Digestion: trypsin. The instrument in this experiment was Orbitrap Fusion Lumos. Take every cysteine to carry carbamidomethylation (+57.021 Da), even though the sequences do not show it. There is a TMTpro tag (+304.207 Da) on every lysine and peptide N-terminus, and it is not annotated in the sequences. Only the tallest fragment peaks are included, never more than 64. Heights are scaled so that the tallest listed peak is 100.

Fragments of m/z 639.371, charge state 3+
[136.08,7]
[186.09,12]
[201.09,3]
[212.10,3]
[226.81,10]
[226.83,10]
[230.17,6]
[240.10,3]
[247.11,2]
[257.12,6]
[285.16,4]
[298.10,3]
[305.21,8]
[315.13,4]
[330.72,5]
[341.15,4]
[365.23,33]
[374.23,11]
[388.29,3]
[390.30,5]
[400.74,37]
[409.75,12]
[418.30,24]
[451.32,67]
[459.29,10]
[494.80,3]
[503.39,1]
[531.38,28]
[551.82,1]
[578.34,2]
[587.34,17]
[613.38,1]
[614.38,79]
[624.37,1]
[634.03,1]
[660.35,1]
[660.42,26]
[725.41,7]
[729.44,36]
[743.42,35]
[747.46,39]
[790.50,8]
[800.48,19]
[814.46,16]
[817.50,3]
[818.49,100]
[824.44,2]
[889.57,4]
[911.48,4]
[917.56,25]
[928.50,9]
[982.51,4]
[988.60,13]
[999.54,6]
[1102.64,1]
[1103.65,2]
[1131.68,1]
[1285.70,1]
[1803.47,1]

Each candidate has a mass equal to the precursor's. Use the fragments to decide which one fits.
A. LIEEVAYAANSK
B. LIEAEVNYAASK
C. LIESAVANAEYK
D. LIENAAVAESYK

C
b and y ion matches: 4 for A, 4 for B, 14 for C and 5 for D.

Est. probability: 99%
Interpreted peaks: 136.08 [imm. Y]; 186.09 [internal-AN]; 201.09 [internal-AE]; 257.12 [internal-ANA]; 285.16 [internal-VAN]; 305.21 [intact tag]; 315.13 [internal-NAE]; 390.30 [a1]; 418.30 [b1]; 451.32 [y1]; 503.39 [a2]; 531.38 [b2]; 614.38 [y2]; 660.42 [b3]; 725.41 [y3-H2O]; 729.44 [b4-H2O]; 743.42 [y3]; 747.46 [b4]; 790.50 [a5]; 800.48 [b5-H2O]; 814.46 [y4]; 818.49 [b5]; 889.57 [a6]; 911.48 [y5-NH3]; 917.56 [b6]; 928.50 [y5]; 982.51 [y6-NH3]; 988.60 [b7]; 999.54 [y6]; 1102.64 [b8]; 1285.70 [b10-NH3]